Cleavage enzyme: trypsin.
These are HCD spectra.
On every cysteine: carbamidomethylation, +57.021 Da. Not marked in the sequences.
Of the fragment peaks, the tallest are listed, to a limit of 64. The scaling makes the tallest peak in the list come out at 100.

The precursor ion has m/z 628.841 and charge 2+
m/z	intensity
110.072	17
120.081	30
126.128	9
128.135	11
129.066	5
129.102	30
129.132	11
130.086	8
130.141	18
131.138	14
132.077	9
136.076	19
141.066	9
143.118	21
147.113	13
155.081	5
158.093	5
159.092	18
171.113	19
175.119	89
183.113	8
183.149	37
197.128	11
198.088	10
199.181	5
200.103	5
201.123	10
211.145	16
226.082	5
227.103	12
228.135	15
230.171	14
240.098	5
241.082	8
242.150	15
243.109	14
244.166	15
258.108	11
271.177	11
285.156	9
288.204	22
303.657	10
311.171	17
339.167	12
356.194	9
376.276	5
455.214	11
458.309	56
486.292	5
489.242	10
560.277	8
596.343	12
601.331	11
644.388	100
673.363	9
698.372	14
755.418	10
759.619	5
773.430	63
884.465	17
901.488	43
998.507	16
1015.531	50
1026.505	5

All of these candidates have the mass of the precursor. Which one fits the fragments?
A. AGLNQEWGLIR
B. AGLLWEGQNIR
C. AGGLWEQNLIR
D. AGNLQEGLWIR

Answer: A (AGLNQEWGLIR). Matched b and y ions: 10 for A, 5 for B, 3 for C and 8 for D.

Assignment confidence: confident, 99%
Interpreted peaks: {"b2": 129.07, "internal GL-CO": 143.12, "y1-NH3": 158.09, "imm. W": 159.09, "internal GL": 171.11, "y1": 175.12, "internal LN": 228.14, "internal QE-H2O": 240.10, "b3": 242.15, "internal NQ": 243.11, "internal QE": 258.11, "y2-NH3": 271.18, "internal GLN": 285.16, "y2": 288.20, "b4-NH3": 339.17, "b4": 356.19, "y4": 458.31, "y5": 644.39, "y6-H2O": 755.42, "y6": 773.43, "y7-NH3": 884.47, "y7": 901.49, "y8-NH3": 998.51, "y8": 1015.53}